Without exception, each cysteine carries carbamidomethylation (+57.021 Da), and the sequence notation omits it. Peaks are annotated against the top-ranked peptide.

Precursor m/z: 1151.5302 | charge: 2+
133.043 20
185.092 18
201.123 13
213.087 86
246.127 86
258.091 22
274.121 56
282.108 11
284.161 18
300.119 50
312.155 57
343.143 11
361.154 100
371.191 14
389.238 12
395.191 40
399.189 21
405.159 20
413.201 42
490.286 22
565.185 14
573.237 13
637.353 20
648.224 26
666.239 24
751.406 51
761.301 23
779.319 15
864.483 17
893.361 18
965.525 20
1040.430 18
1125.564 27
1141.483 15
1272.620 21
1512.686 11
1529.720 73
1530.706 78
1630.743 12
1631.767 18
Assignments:
389.238	y3
490.286	y4
637.353	y5
751.406	y6
864.483	y7
965.525	y8
1125.564	y9
1272.620	y10
1529.720	y12
1630.743	y13
274.121	b2
361.154	b3
573.237	b5
1512.686	y12-NH3
343.143	b3-H2O
133.043	a1
246.127	a2
185.092	SP internal
201.123	LS internal
213.087	PD internal
258.091	PC internal
282.108	SPD-H2O internal
300.119	SPD internal
312.155	PDV internal
399.189	SPDV internal
405.159	PCF internal
413.201	LSPD internal
565.185	PCFC internal
666.239	PCFCT internal
779.319	PCFCTI internal
Proposed peptides:
1. CLSPDVTPCFCTINFTLEK [0.99]
Modified residues: only the fixed ones
Calculated mass: 2301.0480 Da
Matched intensity: 78%
Bond coverage: 13 of 18
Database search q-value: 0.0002
Measured neutral mass: 2301.046 Da
Stretches of unproven order: C1-L2, P4-D5, P8-C9, L17-K19

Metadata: The sample: material: cells. The proteins had been digested by trypsin. What were the spectra measured on? Orbitrap Fusion Lumos.